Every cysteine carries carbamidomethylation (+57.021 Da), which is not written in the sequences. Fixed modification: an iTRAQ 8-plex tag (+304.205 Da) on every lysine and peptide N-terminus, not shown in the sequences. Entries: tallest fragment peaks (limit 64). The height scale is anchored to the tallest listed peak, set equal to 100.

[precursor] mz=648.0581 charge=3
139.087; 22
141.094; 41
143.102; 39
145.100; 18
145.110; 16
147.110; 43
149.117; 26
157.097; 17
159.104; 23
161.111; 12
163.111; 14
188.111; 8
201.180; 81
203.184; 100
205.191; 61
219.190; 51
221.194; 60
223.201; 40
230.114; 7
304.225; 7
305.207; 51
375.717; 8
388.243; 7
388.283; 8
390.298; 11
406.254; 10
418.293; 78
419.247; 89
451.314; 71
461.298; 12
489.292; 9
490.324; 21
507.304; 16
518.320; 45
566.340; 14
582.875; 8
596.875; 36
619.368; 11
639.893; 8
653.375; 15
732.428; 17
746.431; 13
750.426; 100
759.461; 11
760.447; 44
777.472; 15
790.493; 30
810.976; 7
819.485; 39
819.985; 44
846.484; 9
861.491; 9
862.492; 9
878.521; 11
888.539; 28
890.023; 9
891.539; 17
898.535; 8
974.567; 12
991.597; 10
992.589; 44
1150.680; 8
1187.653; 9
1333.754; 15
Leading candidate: NVEIKPSDK
Confidence: 99%
PTMs: only the fixed ones; Elemental formula: C65[13C]21H148N21[15N]3O25; Intensity explained: 27%; Backbone bonds with an ion: 7 of 8; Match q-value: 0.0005; Precursor neutral mass: 1941.152 Da
Assigned peaks: y4++ (375.717) | b1 (419.247) | y1 (451.314) | a2 (490.324) | b2 (518.320) | y2 (566.340) | b5++ (596.875) | a3 (619.368) | y6-NH3++ (639.893) | y3 (653.375) | b8++ (746.431) | y4 (750.426) | b4 (760.447)

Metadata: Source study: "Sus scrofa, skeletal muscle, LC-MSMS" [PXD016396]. Species: Sus scrofa domesticus. The sample: run type: fraction series; strain: Duroc x Landrace x Large White crossbred; material: longissimus dorsi skeletal muscle; multiplexed diets: control (1.31% lysine), lysine deficiency (0.83% lysine), lysine rescue, pooled reference; fraction: 10. Digestion of the proteins employed trypsin. Spectra were acquired by HCD fragmentation; the instrument was Orbitrap Fusion.